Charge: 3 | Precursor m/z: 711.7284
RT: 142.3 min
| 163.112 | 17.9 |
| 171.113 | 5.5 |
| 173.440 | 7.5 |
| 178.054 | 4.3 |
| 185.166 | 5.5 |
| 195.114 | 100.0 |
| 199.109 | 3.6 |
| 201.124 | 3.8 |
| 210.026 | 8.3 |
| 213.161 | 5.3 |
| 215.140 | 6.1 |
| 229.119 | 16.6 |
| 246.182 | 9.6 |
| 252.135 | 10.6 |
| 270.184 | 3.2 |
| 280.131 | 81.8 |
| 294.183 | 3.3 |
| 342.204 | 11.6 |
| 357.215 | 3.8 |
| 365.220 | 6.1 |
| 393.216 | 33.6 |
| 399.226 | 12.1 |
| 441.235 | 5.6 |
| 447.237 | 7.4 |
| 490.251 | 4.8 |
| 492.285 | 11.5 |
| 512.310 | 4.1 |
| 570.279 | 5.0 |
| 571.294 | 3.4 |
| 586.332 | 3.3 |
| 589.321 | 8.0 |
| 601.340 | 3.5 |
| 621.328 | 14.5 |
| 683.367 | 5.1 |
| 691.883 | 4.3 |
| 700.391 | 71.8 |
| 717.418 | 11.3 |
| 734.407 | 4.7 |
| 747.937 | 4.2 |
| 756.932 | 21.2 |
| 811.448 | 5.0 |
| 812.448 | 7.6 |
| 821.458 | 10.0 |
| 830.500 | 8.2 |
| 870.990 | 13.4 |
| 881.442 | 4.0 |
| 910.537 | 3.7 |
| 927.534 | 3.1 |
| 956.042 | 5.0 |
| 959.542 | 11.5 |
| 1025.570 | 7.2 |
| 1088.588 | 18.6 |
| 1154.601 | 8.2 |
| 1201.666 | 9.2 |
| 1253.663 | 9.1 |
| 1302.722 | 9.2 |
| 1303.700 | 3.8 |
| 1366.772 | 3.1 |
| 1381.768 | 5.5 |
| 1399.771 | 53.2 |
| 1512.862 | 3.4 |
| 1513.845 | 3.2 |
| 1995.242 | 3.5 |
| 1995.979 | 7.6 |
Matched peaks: nothing assigned
Putative peptide: not identified
Observed mass: 2132.163 Da

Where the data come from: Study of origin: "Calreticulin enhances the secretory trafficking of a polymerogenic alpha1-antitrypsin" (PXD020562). This one is from Homo sapiens. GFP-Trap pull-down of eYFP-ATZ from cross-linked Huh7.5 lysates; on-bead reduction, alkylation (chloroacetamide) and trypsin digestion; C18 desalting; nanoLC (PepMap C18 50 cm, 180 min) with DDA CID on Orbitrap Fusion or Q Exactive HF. Sample conditions: strain: Huh7.5; material: hepatoma cells; treatment: transfected with eYFP-ATZ; extract: GFP-Trap pull-down of eYFP-ATZ. Proteins were proteolysed with trypsin. The data were collected using HCD fragmentation.